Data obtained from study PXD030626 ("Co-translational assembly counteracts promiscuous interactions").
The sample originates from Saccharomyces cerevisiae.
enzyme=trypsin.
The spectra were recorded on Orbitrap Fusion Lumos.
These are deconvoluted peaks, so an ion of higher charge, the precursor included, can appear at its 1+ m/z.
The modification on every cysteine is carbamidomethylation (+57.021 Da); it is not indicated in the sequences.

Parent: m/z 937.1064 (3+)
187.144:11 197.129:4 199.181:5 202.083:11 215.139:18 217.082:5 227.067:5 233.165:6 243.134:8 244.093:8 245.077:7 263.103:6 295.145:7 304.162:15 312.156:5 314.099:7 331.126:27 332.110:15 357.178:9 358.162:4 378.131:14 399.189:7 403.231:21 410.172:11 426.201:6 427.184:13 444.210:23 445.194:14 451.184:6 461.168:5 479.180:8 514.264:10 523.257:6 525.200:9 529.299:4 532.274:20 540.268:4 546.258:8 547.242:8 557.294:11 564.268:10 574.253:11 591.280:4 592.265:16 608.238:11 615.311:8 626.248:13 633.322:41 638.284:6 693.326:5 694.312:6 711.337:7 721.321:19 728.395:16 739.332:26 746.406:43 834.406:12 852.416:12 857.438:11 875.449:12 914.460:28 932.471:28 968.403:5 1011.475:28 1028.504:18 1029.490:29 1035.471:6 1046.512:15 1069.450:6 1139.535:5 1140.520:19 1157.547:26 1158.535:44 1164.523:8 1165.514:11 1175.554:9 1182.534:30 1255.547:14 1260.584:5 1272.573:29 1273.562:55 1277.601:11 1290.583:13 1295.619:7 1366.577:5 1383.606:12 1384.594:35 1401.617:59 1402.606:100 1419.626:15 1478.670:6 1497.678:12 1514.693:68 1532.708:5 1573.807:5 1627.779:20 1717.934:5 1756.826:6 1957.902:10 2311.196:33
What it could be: unidentified